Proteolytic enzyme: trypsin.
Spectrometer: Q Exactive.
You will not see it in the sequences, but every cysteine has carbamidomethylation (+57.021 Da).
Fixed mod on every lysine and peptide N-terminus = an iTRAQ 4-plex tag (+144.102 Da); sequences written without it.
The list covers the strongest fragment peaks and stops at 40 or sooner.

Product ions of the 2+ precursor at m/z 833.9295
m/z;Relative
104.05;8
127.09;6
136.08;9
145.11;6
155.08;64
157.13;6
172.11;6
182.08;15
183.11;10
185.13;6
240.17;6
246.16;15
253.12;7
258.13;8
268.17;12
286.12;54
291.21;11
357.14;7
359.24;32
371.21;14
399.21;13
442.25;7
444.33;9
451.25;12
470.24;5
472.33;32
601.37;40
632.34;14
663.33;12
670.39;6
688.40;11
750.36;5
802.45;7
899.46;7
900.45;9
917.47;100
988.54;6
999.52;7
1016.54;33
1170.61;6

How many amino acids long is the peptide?
14 amino acid residues.

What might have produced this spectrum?
1) TILESNDVPGMLAY	99%

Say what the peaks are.
imm. M = 104.05; internal-PG-CO = 127.09; imm. Y = 136.08; cleaved tag = 145.11; internal-PG = 155.08; internal-LA-CO = 157.13; y1 = 182.08; internal-LA = 185.13; b1 = 246.16; y2 = 253.12; internal-PGM = 286.12; b2 = 359.24; internal-PGML = 399.21; a3 = 444.33; internal-PGMLA = 470.24; b3 = 472.33; b4 = 601.37; b5-H2O = 670.39; b5 = 688.40; b6 = 802.45; b7-H2O = 899.46; b7-NH3 = 900.45; b7 = 917.47; a8 = 988.54; b8-NH3 = 999.52; b8 = 1016.54; b10 = 1170.61

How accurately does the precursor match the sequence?
Calc. m/z 833.9276, error +2.3 ppm.

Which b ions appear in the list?
b1, b2, b3, b4, b5, b6, b7, b8 and b10.

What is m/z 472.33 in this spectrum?
m/z 472.33 is due to b3, that is, the first 3 residues (TIL), charge 1+.